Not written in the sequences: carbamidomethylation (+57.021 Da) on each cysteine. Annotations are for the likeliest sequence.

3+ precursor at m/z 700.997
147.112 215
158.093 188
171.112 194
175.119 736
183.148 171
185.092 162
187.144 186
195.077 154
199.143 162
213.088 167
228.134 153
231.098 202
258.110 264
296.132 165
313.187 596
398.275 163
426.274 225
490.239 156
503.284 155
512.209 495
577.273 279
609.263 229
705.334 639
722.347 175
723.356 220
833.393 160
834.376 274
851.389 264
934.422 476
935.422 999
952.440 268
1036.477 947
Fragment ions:
158.093	y1-NH3+
175.119	y1+
185.092	internal DP-CO
213.088	internal DP
231.098	internal ET
258.110	internal EQ
296.132	b3+
490.239	y3+
512.209	b5+
577.273	y4+
609.263	b6+
705.334	y5+
722.347	b7+
834.376	y6+
851.389	b8+
934.422	b9-H2O+
935.422	y7+
952.440	b9+
1036.477	y8+
Best match: SAHTDPIETLTTEQSWER [near certain]
Modifications: none | Chemical formula: C89H137N25O34 | Theoretical neutral mass: 2099.9760 Da | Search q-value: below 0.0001

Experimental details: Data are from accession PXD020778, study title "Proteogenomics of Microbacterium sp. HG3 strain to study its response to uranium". The sample originates from Microbacterium sp. The study examines the proteome of Microbacterium sp. HG3 exposed to 10 µM uranyl nitrate compared with unexposed control cultures. Samples were taken 30 min, 4 h and 24 h after exposure, and spectra were searched against a protein database derived from the strain's complete genome. Sample conditions: strain: HG3. Digestion enzyme: trypsin. Data acquired on Q Exactive HF.